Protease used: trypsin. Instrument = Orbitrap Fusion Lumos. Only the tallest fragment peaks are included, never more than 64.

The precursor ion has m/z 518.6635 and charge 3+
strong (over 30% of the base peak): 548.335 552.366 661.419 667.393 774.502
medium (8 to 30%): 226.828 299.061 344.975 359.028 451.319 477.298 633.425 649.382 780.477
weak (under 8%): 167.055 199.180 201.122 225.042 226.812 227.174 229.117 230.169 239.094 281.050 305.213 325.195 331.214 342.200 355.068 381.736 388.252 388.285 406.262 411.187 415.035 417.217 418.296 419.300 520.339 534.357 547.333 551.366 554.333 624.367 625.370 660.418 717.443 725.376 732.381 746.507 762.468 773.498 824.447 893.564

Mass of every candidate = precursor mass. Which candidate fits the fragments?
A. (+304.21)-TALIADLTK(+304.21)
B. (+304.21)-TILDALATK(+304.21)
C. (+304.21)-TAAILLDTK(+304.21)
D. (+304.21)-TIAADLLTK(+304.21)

The peptide is (+304.21)-TAAILLDTK(+304.21) (C). Match counts for b and y ions: 6 for A, 3 for B, 10 for C and 5 for D.

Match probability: 99%
Explained peaks:
451.319	y1+
552.366	y2+
667.393	y3+
780.477	y4+
893.564	y5+
406.262	b1+
477.298	b2+
548.335	b3+
661.419	b4+
774.502	b5+
534.357	y2-H2O+
649.382	y3-H2O+
325.195	y3-H2O++
762.468	y4-H2O+
381.736	y4-H2O++
520.339	a3+
633.425	a4+
746.507	a5+
199.180	int IL-CO
201.122	int LD-CO
227.174	int IL
229.117	int LD
342.200	int LLD
305.213	tag ion
Likely interfering peptide: (+304.21)-ASDFVLAMGQGR (3+), giving y4+ 417.217, b4+ 725.376, y7+ 732.381, b5+ 824.447